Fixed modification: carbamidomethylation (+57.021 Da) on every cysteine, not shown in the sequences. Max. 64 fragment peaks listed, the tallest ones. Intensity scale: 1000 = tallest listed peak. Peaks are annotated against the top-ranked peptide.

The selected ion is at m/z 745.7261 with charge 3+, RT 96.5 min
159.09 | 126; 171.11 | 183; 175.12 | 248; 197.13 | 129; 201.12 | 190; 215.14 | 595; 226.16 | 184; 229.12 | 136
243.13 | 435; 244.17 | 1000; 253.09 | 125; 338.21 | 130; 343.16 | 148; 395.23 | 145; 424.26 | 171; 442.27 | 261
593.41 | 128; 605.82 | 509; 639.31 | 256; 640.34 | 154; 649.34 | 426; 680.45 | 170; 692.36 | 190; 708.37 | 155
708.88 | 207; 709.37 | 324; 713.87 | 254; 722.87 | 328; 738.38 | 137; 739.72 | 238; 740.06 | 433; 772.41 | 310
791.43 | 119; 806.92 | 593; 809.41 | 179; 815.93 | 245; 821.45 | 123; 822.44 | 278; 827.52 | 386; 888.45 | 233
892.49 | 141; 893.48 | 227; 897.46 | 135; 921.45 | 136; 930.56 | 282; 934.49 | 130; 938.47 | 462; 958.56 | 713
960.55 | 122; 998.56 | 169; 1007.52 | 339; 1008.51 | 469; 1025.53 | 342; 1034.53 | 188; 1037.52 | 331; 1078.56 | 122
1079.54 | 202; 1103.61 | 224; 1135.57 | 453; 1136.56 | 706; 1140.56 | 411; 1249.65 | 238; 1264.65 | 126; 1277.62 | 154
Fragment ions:
b3-H2O^2	175.12
int LS	201.12
y2-H2O	226.16
y2	244.17
int HD	253.09
y4-H2O	424.26
y4	442.27
b5	593.41
b10^2	605.82
y11^2	639.31
b11-H2O^2	640.34
b11^2	649.34
b6	680.45
y6	692.36
b12-H2O^2	713.87
b12^2	722.87
prec-H2O^3	739.72
prec-NH3^3	740.06
b13^2	772.41
y7	791.43
b14-H2O^2	806.92
b14^2	815.93
b7	827.52
b15-H2O^2	888.45
b15^2	897.46
a8	930.56
b8	958.56
y9-H2O	1007.52
y9-NH3	1008.51
y9	1025.53
y10	1140.56
y11	1277.62
Interpretation: RLPILSFMHDSFVSYPTPK (prob. 99%)
PTMs: none; Chemical formula: C105H159N25O27S; Matched intensity: 57%; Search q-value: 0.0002; Precursor neutral mass: 2234.156 Da; Order taken from the database: R1-L5, P16-T17, P18-K19

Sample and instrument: The sample comes from Methylocystis hydrogenophila. Recorded for this sample: strain: SC2; material: cells. Peptides were produced with trypsin as the protease. Instrument used: Q Exactive.